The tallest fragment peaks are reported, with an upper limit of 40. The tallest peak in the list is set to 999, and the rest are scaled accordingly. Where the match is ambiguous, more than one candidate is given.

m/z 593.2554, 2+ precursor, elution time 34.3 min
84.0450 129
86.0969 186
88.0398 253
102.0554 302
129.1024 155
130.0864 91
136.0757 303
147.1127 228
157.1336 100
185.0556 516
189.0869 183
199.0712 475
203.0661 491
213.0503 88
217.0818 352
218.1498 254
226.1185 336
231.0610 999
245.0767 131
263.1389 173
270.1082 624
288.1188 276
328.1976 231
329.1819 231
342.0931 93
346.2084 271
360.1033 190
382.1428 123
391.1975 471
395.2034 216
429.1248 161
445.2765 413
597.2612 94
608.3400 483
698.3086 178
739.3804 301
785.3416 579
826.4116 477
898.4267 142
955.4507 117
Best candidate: DDESMYVQAK, probability 0.90
Error: -4.8 ppm
Share of listed intensity explained: 63%
Source protein: Arp2/3 complex 34 kDa subunit (PLOB_00012255, A0ABN8QY17)
What each peak is: y1 = 147.1127, y2 = 218.1498, y3 = 346.2084, y4 = 445.2765, y5 = 608.3400, y6 = 739.3804, y7 = 826.4116, y8 = 955.4507, b2 = 231.0610, b3 = 360.1033, y1-H2O = 129.1024, y1-NH3 = 130.0864, y3-H2O = 328.1976, y3-NH3 = 329.1819, b2-H2O = 213.0503, b3-H2O = 342.0931, b4-H2O = 429.1248, a1 = 88.0398, a2 = 203.0661, int DE = 245.0767, int YV = 263.1389, int SMY = 382.1428, int YVQ = 391.1975, imm. E-H2O = 84.0450, imm. E = 102.0554, imm. Y = 136.0757
Looks chimeric with: DTALSTSDYGR/2 at m/z 593.27, with b2 = 217.0818, b3 = 288.1188, y3 = 395.2034, y5 = 597.2612, y6 = 698.3086, y7 = 785.3416, y8 = 898.4267

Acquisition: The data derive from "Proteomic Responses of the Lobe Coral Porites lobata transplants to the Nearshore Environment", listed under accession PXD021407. Species: Porites lobata. Sample details: material: coral fragment; extract: host S9 post-mitochondrial protein fraction, tryptic digest. The digestion used trypsin. Instrument: Q Exactive; fragmentation: HCD.